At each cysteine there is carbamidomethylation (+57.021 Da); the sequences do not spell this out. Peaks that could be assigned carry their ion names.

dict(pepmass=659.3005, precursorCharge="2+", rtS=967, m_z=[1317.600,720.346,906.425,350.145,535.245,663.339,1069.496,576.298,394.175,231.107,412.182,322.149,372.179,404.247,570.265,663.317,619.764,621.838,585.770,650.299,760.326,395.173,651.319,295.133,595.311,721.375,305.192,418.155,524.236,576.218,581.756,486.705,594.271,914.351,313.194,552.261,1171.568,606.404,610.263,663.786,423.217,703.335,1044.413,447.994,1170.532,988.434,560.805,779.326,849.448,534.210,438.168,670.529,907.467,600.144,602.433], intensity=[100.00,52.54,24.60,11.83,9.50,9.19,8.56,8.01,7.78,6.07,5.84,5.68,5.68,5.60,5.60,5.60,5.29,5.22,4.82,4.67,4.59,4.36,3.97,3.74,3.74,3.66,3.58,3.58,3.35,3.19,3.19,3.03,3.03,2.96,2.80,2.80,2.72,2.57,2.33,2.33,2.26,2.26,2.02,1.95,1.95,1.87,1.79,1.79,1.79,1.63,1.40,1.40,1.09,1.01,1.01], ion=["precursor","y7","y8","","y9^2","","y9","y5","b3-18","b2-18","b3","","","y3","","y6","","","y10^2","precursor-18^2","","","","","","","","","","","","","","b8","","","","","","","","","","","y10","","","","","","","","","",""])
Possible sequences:
- FTYWGSGDEKK, probability 99%
PTMs: none
Precursor mass error: -13.1 ppm
Explained intensity: 65%
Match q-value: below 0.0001
Observed mass: 1316.586 Da

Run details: The peptides result from digestion with trypsin.